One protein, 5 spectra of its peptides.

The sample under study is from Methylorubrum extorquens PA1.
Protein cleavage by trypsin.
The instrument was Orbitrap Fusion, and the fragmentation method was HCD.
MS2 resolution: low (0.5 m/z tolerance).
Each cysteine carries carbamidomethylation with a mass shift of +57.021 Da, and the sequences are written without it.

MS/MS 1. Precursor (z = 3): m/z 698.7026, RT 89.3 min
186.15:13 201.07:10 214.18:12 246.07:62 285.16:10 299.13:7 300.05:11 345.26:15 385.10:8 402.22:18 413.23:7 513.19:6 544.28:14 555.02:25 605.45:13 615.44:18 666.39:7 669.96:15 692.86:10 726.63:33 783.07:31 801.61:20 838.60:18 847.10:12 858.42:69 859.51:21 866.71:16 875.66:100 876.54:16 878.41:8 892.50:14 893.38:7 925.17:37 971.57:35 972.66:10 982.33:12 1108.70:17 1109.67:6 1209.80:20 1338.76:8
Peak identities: 214.18 y2-H2O, 246.07 b2, 345.26 y3 or b3, 402.22 y4 or b4, 513.19 b5-NH3, 544.28 y6, 555.02 y11++, 605.45 y12++, 615.44 y7, 669.96 y13++, 692.86 parent-H2O+++, 726.63 y14++, 783.07 y15++, 801.61 y8, 847.10 y16++ or b16++, 858.42 y9, 859.51 y9 M+1, 866.71 b17-H2O++ or y17-H2O++, 875.66 y17++ or b17++, 925.17 y18++, 971.57 y10, 972.66 y10 M+1, 982.33 y19++, 1108.70 y11, 1109.67 y11 M+1, 1209.80 y12, 1338.76 y13
Assignment: MNVGQILETHLGWAAAGLGR (99%)

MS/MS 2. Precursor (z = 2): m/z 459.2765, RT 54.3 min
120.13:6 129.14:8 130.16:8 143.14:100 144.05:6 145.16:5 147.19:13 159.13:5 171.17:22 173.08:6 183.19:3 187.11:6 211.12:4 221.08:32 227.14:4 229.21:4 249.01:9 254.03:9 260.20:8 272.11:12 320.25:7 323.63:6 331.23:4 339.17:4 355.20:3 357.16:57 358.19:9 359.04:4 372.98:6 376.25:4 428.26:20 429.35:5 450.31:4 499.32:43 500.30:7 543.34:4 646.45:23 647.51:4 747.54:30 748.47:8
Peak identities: 120.13 imm(F), 129.14 y1-H2O, 130.16 y1-NH3, 143.14 a2, 147.19 y1, 171.17 b2, 254.03 b3-H2O, 260.20 y2, 272.11 b3, 339.17 y3-H2O, 357.16 y3, 358.19 y3 M+1, 428.26 y4, 429.35 y4 M+1, 450.31 parent-H2O++, 499.32 y5, 500.30 y5 M+1, 543.34 b6-H2O, 646.45 y6, 647.51 y6 M+1, 747.54 y7, 748.47 y7 M+1
Assignment: GITFAAPLK (99%)

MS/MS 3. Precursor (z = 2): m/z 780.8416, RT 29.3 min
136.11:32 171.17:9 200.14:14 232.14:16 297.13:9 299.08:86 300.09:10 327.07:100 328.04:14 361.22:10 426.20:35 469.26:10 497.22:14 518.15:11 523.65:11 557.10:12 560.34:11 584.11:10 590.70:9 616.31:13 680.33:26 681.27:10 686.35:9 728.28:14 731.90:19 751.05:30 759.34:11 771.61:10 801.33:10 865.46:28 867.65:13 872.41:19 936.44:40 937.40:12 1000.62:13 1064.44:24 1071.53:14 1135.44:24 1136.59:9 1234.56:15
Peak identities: 232.14 y2, 299.08 a2, 327.07 b2, 361.22 y3, 426.20 b3, 469.26 a4, 497.22 b4, 680.33 y6, 681.27 y6 M+1, 865.46 y8, 936.44 y9, 937.40 y9 M+1, 1064.44 y10, 1135.44 y11, 1136.59 y11 M+1, 1234.56 y12
Assignment: YYVAQANAGM[+15.9949]DEGR (99%)

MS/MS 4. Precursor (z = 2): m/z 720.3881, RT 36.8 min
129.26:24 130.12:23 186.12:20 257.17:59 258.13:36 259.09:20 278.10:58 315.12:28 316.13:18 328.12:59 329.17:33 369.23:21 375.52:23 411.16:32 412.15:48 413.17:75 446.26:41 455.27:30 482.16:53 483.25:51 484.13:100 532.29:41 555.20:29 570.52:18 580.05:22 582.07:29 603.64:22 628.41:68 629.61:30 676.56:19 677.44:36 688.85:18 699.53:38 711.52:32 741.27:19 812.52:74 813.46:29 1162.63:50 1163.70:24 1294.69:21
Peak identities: 129.26 y1-H2O, 278.10 y2, 315.12 y6++, 455.27 b4, 532.29 b10++, 570.52 b5, 582.07 b11++, 628.41 y6, 699.53 b6, 711.52 parent-H2O++, 741.27 y7, 812.52 b7, 813.46 b7 M+1, 1162.63 b11, 1163.70 b11 M+1
Assignment: LQRGDELPPGVMK (99%)

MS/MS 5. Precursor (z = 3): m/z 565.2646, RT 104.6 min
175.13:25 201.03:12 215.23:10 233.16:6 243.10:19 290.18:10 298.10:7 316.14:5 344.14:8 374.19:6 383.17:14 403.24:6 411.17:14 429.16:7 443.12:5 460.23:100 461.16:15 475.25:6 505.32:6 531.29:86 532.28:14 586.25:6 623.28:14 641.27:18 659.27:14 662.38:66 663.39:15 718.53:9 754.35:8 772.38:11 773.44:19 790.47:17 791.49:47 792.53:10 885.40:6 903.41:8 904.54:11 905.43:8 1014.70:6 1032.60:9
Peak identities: 175.13 y1, 201.03 b2, 215.23 b4++, 290.18 y2, 298.10 b3-H2O, 316.14 b3, 403.24 y3, 411.17 b4-H2O, 429.16 b4, 460.23 y4, 461.16 y4 M+1, 531.29 y5, 532.28 y5 M+1, 641.27 b6-H2O, 659.27 b6, 662.38 y6, 663.39 y6 M+1, 772.38 b7-H2O, 773.44 y7-H2O, 790.47 b7, 791.49 y7, 792.53 y7 M+1, 885.40 b8-H2O, 903.41 b8, 904.54 y8, 905.43 y8 M+1, 1032.60 b9
Assignment: EADIETMLEMAGLDR (99%)

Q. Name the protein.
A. DNA-directed RNA polymerase subunit beta (rpoB, A9W8N8).

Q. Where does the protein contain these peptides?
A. GITFAAPLK (93-101), YYVAQANAGMDEGR (622-635), LQRGDELPPGVMK (1056-1068), MNVGQILETHLGWAAAGLGR (1127-1146), EADIETMLEMAGLDR (1208-1222).

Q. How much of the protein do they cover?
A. That is 71 of 1376 residues, so 5%.